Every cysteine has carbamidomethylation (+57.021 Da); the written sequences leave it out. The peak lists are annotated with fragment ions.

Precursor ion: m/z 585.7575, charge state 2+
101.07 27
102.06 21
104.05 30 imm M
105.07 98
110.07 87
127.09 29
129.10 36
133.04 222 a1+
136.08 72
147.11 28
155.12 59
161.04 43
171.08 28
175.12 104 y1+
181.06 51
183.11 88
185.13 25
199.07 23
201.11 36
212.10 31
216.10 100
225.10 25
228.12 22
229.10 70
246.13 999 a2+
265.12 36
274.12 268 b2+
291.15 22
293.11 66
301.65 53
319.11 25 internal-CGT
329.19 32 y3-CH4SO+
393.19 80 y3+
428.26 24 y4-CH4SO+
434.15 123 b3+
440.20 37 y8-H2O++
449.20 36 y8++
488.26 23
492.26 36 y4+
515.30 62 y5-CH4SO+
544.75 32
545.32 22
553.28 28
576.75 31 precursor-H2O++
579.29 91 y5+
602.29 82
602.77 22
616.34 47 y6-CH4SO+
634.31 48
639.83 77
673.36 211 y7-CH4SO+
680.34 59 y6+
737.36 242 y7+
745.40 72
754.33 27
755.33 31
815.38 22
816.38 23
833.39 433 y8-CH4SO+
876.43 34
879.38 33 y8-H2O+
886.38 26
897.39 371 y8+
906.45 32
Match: CLCGTSVAM(ox)R
Estimated probability: 0.99
Mods: oxidation on M9 | Monoisotopic mass: 1169.4991 Da | Share of listed intensity explained: 67% | Backbone bonds with an ion: 7 of 9 | Protein: Placenta-specific gene 8 protein (PLAC8, Q9NZF1) | Residues: 62-71 | Measured neutral mass: 1169.500 Da

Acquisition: Sample from Homo sapiens. Recorded for this sample: material: colorectal tissue, microdissected cells (FFPE); clinical group: normal mucosa. Fragmentation mode: HCD.